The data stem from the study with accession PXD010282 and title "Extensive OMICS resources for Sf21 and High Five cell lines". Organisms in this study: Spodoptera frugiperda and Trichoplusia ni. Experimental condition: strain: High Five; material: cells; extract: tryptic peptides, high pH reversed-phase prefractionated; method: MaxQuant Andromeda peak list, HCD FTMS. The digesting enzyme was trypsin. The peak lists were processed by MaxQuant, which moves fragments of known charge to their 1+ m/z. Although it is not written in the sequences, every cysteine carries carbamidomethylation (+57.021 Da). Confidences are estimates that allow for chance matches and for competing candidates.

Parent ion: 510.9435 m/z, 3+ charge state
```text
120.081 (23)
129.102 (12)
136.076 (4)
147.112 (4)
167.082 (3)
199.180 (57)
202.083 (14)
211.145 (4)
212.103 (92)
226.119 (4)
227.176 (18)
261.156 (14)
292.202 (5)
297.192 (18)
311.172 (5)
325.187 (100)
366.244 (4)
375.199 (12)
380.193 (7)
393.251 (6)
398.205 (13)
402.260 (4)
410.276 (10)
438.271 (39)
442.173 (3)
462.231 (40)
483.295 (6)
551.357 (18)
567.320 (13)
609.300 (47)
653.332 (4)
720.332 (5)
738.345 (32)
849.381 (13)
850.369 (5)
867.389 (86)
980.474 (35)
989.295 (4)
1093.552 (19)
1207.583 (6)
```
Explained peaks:
ion	m/z
immonium F	120.081
y1-H2O	129.102
y1	147.112
a2	199.180
internal SN	202.083
internal IP	211.145
internal PN	212.103
b2	227.176
y2	261.156
internal IPN	325.187
y3	375.199
a4	410.276
b4	438.271
y4	462.231
b5	551.357
y5	609.300
y6-H2O	720.332
y6	738.345
y7-H2O	849.381
y7-NH3	850.369
y7	867.389
y8	980.474
y9	1093.552
y10	1207.583
Sequence: IIPNIIEEFSNNK [0.99]
Modifications: none | Monoisotopic mass: 1529.8090 Da | Intensity explained: 87% | Bonds covered: 11 of 12 | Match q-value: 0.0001 | Protein: CCA tRNA nucleotidyltransferase 1, mitochondrial-like (LOC113506729, A0A7E5WYV7) | Position in protein: 446-458 | Observed mass: 1529.809 Da | Residues the ladder does not order: none